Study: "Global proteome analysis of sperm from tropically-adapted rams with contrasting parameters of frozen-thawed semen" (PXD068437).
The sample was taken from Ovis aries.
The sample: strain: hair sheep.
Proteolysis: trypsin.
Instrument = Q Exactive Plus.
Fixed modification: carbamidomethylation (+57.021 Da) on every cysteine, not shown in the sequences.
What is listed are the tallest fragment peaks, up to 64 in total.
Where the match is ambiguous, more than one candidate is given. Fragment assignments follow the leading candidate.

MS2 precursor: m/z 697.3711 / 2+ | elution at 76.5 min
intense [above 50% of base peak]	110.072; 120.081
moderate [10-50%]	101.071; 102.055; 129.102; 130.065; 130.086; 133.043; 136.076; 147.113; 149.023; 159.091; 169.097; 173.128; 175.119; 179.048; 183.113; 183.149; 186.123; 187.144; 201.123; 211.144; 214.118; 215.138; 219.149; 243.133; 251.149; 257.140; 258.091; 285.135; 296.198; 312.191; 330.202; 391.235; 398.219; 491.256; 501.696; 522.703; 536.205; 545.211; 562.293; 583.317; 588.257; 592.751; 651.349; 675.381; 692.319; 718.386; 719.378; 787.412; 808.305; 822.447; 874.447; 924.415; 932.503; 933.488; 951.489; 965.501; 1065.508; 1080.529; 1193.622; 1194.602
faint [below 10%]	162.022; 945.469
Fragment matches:
mz,ion
101.07,Q immonium
102.06,E immonium
120.08,F immonium
173.13,a2
175.12,y1
183.11,b2-H2O
201.12,b2
296.20,b3-H2O
491.26,y4
562.29,y5
675.38,y6
822.45,y7
933.49,y8-H2O
951.49,y8
1080.53,y9
1193.62,y10
Possible identities:
#1 VTLEEFLASTQR: 99%
Explained intensity: 33%
Measured neutral mass: 1392.728 Da
Stretches of unproven order: V1-T2, S9-Q11